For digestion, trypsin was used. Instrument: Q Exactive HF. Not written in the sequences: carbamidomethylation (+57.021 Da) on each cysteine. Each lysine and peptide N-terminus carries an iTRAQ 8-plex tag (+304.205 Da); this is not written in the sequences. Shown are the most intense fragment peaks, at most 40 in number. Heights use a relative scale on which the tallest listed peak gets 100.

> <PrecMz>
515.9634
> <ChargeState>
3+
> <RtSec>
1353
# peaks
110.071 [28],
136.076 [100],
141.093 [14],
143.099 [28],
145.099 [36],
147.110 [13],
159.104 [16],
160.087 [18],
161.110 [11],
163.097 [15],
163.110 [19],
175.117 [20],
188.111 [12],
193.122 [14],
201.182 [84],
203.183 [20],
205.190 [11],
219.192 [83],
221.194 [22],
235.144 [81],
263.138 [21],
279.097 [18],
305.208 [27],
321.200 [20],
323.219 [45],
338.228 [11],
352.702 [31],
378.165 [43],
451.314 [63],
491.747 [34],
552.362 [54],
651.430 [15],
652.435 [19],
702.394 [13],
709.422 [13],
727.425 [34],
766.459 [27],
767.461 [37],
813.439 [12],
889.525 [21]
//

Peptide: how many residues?
Length: 7 residues.

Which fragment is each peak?
* 136.08 = immonium Y
* 352.70 = b3(2+)
* 451.31 = y1
* 491.75 = b5(2+)

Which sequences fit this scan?
RQDYDLK
Probability: 85%
Other possibilities: none in contention

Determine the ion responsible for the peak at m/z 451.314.
The m/z 451.314 peak is y1, meaning the last residue (K), charge 1+.

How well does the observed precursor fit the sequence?
m/z calculated: 515.9663. Resulting error: -5.7 ppm.

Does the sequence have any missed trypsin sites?
The missed-cleavage count is 1, with no cut after R1.

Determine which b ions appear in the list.
b3 and b5.